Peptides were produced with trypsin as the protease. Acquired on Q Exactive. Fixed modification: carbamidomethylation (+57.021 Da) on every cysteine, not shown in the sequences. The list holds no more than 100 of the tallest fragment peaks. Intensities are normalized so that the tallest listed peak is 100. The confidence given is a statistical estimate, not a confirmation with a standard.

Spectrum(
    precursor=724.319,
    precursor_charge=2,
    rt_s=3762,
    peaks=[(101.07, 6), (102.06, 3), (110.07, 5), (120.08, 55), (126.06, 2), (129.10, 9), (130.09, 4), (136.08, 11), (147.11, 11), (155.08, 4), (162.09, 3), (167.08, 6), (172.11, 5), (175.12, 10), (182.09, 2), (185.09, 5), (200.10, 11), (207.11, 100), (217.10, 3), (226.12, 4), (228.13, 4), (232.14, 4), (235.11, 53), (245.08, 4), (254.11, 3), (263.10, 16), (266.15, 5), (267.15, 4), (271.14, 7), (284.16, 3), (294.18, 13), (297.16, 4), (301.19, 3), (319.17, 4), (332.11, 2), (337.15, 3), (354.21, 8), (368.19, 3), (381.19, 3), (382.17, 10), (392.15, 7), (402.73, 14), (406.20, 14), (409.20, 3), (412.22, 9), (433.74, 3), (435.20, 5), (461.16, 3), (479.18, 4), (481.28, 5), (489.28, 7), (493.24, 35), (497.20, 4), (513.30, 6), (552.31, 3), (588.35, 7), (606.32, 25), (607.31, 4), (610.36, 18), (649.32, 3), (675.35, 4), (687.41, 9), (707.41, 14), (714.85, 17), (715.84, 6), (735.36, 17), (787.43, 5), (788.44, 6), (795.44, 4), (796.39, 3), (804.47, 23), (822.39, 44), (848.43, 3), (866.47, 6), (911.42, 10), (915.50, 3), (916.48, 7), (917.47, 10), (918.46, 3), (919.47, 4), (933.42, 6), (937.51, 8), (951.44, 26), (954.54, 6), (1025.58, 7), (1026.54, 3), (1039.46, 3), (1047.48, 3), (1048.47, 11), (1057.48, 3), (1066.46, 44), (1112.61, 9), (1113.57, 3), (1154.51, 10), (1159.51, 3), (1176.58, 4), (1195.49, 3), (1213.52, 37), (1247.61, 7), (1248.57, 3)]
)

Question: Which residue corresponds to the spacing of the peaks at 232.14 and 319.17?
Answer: Gap 87.03: serine (S), residue mass 87.03.

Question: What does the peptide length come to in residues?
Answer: A total of 13 residues.

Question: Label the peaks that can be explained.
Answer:
imm. E	102.06
imm. F	120.08
y1	175.12
a2	207.11
b2-H2O	217.10
y2	232.14
b2	235.11
int(DE)	245.08
int(FD)	263.10
y3	319.17
int(DES)	332.11
b3	382.17
int(FDE)	392.15
y4	406.20
y5	493.24
b4	497.20
y6	606.32
y7	735.36
y8	822.39
y9-H2O	933.42
y9	951.44
y10	1066.46

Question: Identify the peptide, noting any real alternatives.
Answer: SFFDESELSSSGR
Estimated probability: 99%

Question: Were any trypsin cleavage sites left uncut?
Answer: None present.

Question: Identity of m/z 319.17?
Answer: m/z: 319.17 | Ion: y3 | Description: the last 3 residues (SGR), charge 1+